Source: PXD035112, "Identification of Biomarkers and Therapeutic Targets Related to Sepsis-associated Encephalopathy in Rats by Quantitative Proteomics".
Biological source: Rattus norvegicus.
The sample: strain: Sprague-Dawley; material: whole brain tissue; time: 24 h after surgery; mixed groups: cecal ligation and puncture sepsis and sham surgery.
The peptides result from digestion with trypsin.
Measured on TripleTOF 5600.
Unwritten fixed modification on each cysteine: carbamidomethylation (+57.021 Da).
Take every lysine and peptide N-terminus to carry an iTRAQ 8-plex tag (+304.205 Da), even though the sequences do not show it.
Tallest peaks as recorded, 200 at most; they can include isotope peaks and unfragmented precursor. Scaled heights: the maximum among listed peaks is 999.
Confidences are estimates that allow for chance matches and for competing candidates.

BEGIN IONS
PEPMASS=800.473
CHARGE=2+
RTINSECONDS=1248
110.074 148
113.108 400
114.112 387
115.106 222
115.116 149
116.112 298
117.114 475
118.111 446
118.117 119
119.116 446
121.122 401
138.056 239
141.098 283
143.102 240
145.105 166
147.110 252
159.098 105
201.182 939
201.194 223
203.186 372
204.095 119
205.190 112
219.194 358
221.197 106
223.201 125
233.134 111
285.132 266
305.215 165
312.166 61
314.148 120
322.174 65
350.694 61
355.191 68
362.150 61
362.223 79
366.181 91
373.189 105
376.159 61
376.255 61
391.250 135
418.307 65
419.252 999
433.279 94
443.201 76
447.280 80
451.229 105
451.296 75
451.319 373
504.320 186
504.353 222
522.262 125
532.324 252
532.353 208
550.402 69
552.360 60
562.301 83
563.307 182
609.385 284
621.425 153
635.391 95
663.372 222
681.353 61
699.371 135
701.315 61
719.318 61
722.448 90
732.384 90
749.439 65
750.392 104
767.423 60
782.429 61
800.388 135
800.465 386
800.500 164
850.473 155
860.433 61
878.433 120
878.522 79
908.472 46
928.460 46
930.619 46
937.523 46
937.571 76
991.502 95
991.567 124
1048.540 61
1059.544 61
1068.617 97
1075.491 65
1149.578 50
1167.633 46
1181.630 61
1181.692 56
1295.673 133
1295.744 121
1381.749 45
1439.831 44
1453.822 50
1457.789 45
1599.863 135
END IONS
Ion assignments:
* 451.319 = y1 +K
* 552.360 = y2 +T
* 609.385 = y3 +G
* 937.571 = y6 +SQL
* 1068.617 = y7 +M
* 1181.692 = y8 +L
* 419.252 = b1 +N
* 663.372 = b3 +LM
* 991.567 = b6 +SQL
* 504.353 = a2
* 635.391 = a3
* 305.215 = intact tag
* 113.108 = tag reporter
* 114.112 = tag reporter
* 115.106 = tag reporter
* 115.116 = tag reporter
* 116.112 = tag reporter
* 117.114 = tag reporter
* 118.111 = tag reporter
* 118.117 = tag reporter
* 119.116 = tag reporter
* 121.122 = tag reporter
Sequence: NLMSQLGTK (confident, 99%)
Calculated mass: 1598.9275 Da
Intensity explained: 38%
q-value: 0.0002
From protein: Syntaxin-12 (Stx12, G3V7P1)
Protein positions: 45-53
Neutral mass: 1598.931 Da
Order not fixed by the main ion series: S4-L6